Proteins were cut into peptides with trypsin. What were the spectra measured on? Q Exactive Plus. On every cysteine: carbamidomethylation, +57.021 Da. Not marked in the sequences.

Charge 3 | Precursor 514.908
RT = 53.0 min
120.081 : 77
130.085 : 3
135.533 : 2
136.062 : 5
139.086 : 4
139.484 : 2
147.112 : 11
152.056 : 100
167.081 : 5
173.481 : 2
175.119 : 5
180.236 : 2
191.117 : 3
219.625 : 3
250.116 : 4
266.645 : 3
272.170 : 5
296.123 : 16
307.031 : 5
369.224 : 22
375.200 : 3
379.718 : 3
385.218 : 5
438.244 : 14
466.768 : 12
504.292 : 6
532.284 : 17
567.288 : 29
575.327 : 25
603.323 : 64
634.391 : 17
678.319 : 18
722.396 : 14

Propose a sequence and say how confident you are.
RDLFAFQES[Phospho]PPR
Est. probability: 99%
Not ruled out: none close

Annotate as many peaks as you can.
120.081 [F immonium], 175.119 [y1], 219.625 [y4-H3PO4(2+)], 266.645 [b4(2+)], 272.170 [y2], 369.224 [y3], 385.218 [b3], 438.244 [y4-H3PO4], 504.292 [a4], 532.284 [b4], 567.288 [y5-H3PO4], 575.327 [a5], 603.323 [b5]

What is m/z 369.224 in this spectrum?
The peak at m/z 369.224 belongs to y3, i.e. the last 3 residues (PPR), charge 1+.